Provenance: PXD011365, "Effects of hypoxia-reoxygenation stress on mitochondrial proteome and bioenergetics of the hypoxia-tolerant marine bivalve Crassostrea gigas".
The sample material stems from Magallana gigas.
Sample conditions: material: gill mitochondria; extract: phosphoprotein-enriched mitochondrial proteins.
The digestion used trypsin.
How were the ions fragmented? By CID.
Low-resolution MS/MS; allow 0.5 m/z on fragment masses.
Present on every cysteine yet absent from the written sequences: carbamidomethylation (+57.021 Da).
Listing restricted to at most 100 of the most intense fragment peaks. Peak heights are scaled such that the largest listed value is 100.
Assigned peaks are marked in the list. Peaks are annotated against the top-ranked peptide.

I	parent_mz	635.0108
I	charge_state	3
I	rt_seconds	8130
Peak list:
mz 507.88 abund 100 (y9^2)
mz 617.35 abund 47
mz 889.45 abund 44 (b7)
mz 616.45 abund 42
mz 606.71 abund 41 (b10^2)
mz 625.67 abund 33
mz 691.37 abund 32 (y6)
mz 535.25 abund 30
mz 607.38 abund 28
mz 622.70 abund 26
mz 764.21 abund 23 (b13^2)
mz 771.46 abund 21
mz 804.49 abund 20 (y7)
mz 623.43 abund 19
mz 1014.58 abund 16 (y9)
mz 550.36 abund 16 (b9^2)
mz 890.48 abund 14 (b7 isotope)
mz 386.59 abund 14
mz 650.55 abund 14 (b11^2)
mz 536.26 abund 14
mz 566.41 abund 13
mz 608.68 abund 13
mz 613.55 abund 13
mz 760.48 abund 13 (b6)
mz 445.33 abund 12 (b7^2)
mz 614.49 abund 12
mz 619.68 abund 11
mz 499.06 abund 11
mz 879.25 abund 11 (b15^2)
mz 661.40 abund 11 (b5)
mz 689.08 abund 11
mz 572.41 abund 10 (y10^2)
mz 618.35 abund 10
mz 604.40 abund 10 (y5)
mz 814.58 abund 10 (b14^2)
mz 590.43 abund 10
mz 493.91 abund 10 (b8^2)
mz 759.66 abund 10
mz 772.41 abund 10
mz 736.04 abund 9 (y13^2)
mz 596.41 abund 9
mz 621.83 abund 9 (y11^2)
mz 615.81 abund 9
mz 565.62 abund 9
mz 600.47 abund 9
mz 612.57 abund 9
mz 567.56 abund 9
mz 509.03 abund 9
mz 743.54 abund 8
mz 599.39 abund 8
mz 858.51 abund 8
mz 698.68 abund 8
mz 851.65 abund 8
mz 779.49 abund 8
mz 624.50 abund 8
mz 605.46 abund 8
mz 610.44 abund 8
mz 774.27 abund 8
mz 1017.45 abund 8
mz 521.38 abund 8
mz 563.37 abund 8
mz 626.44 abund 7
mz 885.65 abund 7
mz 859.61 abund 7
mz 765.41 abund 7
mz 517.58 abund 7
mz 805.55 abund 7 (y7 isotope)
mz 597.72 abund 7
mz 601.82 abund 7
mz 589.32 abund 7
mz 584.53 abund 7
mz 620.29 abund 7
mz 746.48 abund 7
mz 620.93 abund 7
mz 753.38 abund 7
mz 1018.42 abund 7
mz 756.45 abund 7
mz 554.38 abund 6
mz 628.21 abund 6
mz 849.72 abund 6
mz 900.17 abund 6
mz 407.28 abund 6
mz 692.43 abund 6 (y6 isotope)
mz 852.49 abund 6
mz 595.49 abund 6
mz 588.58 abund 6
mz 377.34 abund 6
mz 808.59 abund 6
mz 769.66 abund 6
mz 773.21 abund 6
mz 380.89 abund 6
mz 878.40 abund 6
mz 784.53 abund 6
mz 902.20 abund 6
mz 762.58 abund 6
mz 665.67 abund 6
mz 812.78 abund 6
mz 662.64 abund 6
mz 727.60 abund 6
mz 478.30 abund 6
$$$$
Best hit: RFEIDVEPLLSNLTEK
ID confidence: 99%
Modified residues: none; Chemical formula: C85H139N21O28; Mass error: +0.4 ppm; Share of listed intensity explained: 35%; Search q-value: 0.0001; Stretches of unproven order: R1-E3, I4-D5, N12-L13